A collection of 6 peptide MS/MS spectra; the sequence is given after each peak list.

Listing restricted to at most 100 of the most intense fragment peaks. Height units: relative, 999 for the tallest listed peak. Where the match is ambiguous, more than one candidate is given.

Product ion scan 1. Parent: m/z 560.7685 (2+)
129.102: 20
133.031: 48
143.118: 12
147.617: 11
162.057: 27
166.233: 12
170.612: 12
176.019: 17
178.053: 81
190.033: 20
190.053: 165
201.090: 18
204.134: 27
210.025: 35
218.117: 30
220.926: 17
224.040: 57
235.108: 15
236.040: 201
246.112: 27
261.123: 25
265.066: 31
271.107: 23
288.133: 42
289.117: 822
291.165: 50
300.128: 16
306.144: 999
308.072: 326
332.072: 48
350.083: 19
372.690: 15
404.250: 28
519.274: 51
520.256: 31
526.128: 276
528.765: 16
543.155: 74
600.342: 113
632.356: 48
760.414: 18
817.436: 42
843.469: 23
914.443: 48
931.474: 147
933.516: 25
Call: (+42.01)-M(+15.99)NGQLDLSGK
Match probability: 99%
Modifications: acetylation on the N-terminus and oxidation on M1
Elemental formula: C45H77N13O18S
Order not fixed by the main ion series: G9-K10
Ions assigned:
- 204.134: y2
- 291.165: y3
- 404.250: y4
- 519.274: y5
- 632.356: y6
- 760.414: y7
- 817.436: y8
- 931.474: y9
- 190.053: b1
- 129.102: y1-H2O
- 914.443: y9-NH3
- 162.057: a1
- 528.765: parent-CH4SO 2+

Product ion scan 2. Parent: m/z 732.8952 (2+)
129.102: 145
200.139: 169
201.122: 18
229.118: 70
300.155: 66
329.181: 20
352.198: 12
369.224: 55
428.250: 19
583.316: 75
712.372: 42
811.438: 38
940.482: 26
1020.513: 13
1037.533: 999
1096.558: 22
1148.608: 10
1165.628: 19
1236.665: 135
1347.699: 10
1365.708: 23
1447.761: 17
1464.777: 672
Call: VEAKPEVQSQPPR
Match probability: 99%
Modifications: none
Elemental formula: C63H105N19O21
Order not fixed by the main ion series: Q8-Q10, P11-R13
Ions assigned:
- 369.224: y3
- 712.372: y6
- 811.438: y7
- 940.482: y8
- 1037.533: y9
- 1165.628: y10
- 583.316: y10 2+
- 1236.665: y11
- 1365.708: y12
- 229.118: b2
- 300.155: b3
- 428.250: b4
- 1096.558: b10
- 352.198: y3-NH3
- 1020.513: y9-NH3
- 1148.608: y10-NH3
- 1347.699: y12-H2O
- 201.122: a2
- 1464.777: parent
- 200.139: internal AK
- 329.181: internal EAK

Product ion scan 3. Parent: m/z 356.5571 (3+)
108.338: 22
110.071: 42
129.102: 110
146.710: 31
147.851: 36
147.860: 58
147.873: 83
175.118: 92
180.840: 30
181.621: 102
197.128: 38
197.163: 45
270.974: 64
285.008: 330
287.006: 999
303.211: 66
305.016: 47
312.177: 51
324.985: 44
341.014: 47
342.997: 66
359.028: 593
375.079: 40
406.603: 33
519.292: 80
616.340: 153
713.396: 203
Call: KLLPPSEKR
Match probability: 99%
Modifications: none
Elemental formula: C48H86N14O13
Order not fixed by the main ion series: K1-L3, S6-E7
Ions assigned:
- 175.118: y1
- 303.211: y2
- 519.292: y4
- 616.340: y5
- 713.396: y6

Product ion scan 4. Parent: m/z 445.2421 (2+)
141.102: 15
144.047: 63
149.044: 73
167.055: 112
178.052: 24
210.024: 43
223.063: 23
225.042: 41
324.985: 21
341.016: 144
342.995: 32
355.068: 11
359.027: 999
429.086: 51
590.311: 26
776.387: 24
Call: IWDLASGK
Match probability: 90%
Modifications: none
Elemental formula: C41H64N10O12
Order not fixed by the main ion series: D3-K8
Ions assigned:
- 590.311: y6
- 776.387: y7

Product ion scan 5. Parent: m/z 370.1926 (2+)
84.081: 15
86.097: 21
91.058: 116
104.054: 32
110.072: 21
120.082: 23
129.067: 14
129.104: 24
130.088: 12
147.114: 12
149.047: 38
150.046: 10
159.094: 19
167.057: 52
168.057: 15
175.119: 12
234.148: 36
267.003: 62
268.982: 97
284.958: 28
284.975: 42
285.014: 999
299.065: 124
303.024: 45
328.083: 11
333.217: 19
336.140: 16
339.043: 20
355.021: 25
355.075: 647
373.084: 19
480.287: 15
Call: AGMFVSK
Match probability: 90%
Modifications: none
Elemental formula: C33H54N8O9S
Order not fixed by the main ion series: A1-G2
Ions assigned:
- 147.114: y1
- 234.148: y2
- 333.217: y3
- 480.287: y4
- 129.067: b2
- 129.104: y1-H2O
- 130.088: y1-NH3
- 84.081: K-NH3 immonium
- 104.054: M immonium
- 120.082: F immonium

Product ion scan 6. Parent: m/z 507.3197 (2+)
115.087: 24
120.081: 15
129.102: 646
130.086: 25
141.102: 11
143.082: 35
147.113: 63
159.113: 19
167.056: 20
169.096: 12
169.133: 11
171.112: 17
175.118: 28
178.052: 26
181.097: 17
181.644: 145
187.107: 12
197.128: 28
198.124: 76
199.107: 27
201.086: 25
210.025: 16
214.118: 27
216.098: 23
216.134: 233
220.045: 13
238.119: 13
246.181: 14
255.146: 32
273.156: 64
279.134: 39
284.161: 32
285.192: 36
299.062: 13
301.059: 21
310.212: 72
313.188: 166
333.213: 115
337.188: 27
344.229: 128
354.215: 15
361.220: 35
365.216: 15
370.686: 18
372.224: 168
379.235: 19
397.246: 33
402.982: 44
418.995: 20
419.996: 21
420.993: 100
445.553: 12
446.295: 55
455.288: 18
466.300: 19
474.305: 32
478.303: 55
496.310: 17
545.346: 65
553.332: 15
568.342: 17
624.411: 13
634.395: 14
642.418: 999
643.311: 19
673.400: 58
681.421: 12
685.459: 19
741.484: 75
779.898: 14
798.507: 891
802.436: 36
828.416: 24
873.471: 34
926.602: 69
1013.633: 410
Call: SKGVPVISVK
Match probability: 99%
Modifications: none
Elemental formula: C46H84N12O13
Order not fixed by the main ion series: P5-V6
Ions assigned:
- 147.113: y1
- 246.181: y2
- 333.213: y3
- 446.295: y4
- 642.418: y6
- 741.484: y7
- 798.507: y8
- 926.602: y9
- 216.134: b2
- 273.156: b3
- 372.224: b4
- 568.342: b6
- 129.102: y1-H2O
- 130.086: y1-NH3
- 624.411: y6-H2O
- 455.288: y9-NH3 2+
- 198.124: b2-H2O
- 199.107: b2-NH3
- 255.146: b3-H2O
- 354.215: b4-H2O
- 344.229: a4
- 1013.633: parent
- 159.113: internal SV-CO
- 169.096: internal SV-H2O
- 169.133: internal VP-CO
- 187.107: internal SV
- 197.128: internal VP
- 285.192: internal KGV
- 310.212: internal PVI
- 397.246: internal PVIS
- 496.310: internal PVISV

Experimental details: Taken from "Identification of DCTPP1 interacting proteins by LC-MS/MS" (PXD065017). Taxonomy: Homo sapiens. Proteolysis: trypsin. Mass spectrometer used: Orbitrap Eclipse. Where isotope peaks gave a fragment's charge, it was converted to its singly charged m/z.